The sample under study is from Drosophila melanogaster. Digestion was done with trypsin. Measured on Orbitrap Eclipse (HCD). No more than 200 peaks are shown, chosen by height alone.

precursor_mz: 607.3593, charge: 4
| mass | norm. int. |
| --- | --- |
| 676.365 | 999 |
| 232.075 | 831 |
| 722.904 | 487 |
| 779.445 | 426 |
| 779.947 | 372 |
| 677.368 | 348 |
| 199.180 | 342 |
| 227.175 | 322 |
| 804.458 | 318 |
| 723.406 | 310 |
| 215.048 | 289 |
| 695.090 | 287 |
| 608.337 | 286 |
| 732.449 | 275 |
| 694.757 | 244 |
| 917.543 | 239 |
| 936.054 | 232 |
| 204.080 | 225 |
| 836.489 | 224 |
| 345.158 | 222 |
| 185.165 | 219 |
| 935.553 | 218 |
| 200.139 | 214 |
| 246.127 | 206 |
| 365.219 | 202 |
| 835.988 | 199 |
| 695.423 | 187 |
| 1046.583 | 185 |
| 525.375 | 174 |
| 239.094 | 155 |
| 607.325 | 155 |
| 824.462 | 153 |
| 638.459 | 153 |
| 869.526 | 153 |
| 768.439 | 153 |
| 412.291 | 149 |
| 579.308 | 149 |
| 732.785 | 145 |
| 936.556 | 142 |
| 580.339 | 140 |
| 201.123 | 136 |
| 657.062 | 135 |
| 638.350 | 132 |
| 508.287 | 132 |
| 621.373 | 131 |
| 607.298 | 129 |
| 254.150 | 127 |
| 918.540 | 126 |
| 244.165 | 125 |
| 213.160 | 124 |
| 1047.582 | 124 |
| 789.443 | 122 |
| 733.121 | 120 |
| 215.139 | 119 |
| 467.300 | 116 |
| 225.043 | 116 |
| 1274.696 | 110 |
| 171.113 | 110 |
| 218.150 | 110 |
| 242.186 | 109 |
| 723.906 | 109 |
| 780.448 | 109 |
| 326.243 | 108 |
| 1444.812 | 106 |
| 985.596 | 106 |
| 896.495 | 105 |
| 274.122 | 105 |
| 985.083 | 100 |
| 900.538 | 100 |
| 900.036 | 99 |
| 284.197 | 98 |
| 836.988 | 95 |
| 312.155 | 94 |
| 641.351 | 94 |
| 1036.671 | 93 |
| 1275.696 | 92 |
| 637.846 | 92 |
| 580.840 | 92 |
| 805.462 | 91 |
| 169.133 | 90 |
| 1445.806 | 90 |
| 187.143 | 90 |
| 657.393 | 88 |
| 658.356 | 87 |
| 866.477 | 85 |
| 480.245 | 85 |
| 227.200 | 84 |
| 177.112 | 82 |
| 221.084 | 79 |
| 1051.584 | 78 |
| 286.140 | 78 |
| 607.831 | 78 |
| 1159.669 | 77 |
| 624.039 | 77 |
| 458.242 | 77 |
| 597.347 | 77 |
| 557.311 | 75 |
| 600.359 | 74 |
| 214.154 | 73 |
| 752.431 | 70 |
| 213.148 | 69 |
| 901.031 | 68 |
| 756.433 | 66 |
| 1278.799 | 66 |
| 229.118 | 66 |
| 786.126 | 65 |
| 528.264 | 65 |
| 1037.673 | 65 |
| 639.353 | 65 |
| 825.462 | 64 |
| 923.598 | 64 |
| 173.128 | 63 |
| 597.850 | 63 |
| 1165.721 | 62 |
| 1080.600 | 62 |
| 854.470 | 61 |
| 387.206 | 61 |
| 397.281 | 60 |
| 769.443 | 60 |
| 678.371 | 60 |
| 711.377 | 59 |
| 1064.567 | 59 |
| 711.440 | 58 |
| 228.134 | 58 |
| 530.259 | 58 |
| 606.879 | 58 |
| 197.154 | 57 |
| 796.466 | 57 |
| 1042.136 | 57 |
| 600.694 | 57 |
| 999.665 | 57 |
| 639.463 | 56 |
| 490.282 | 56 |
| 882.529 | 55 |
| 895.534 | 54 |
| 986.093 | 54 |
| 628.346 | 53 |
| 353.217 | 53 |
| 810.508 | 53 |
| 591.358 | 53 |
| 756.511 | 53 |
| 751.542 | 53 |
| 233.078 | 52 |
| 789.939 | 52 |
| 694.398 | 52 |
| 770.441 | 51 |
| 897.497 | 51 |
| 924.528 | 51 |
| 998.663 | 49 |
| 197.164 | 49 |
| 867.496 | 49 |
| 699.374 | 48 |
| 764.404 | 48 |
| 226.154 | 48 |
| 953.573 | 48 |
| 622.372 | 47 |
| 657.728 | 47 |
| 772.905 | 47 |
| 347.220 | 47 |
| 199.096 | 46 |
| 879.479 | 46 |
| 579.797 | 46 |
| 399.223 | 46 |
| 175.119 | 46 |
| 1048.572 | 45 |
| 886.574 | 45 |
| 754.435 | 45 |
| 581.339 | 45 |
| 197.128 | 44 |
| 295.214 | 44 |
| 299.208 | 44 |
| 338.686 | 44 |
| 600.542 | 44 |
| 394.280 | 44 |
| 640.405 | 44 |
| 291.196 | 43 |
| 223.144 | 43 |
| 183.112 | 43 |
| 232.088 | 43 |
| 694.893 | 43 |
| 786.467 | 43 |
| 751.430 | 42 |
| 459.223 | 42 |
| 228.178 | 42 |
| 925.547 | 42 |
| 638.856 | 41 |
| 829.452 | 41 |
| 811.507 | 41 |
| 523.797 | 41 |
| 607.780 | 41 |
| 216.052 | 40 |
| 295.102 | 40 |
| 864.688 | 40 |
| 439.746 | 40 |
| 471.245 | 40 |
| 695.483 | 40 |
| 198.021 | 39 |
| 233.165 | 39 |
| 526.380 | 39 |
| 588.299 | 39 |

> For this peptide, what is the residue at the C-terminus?
It is lysine (K).

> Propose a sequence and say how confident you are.
AC[+57.0215]ILVAKLIGLDLELKPVDFAK, almost certain, 99%

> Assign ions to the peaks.
mz,ion
169.133,internal-PV-CO
171.113,internal-VA
183.112,y3²⁺
185.165,internal-LV-CO
197.128,internal-PV
199.180,internal-IL-CO
200.139,y2-H2O
201.123,y2-NH3
204.080,a2
213.160,internal-LV
218.150,y2
226.154,internal-KP
227.175,internal-IL
228.178,internal-IL iso1
229.118,internal-LD
232.075,b2
233.078,b2 iso1
242.186,internal-KL
246.127,internal-C[+57.0215]I-CO
274.122,internal-C[+57.0215]I
284.197,internal-LVA
286.140,internal-GLD
299.208,internal-VAK
312.155,internal-PVD
326.243,internal-ILV
338.686,y6²⁺
345.158,b3
365.219,y3
387.206,internal-C[+57.0215]IL
397.281,internal-ILVA
399.223,internal-IGLD
412.291,internal-LVAK
458.242,b4
459.223,internal-PVDF
471.245,internal-LDLE
480.245,y4
523.797,y9²⁺
530.259,internal-PVDFA
557.311,b5
579.308,y5
580.339,y10²⁺
580.840,y10²⁺ iso1
581.339,y10²⁺ iso2
600.359,y16³⁺
600.694,y16³⁺ iso1
624.039,y17³⁺
628.346,b6
637.846,y11²⁺
638.350,y11²⁺ iso1
638.856,y11²⁺ iso2
639.353,y11²⁺ iso3
657.062,y18³⁺
657.393,y18³⁺ iso1
657.728,y18³⁺ iso2
658.356,y6-H2O
676.365,y6
677.368,y6 iso1
678.371,y6 iso2
694.398,y12²⁺
694.757,y19³⁺
694.893,y12²⁺ iso1
695.090,y19³⁺ iso1
695.423,y19³⁺ iso2
722.904,y13²⁺
723.406,y13²⁺ iso1
723.906,y13²⁺ iso2
732.449,y20³⁺
732.785,y20³⁺ iso1
733.121,y20³⁺ iso2
779.445,y14²⁺
779.947,y14²⁺ iso1
780.448,y14²⁺ iso2
804.458,y7
805.462,y7 iso1
835.988,y15²⁺
836.489,y15²⁺ iso1
836.988,y15²⁺ iso2
869.526,b8
900.036,y16²⁺
900.538,y16²⁺ iso1
901.031,y16²⁺ iso2
917.543,y8
918.540,y8 iso1
935.553,y17²⁺
936.054,y17²⁺ iso1
936.556,y17²⁺ iso2
985.083,y18²⁺
1046.583,y9
1047.582,y9 iso1
1159.669,y10
1274.696,y11
1275.696,y11 iso1
1444.812,y13
1445.806,y13 iso1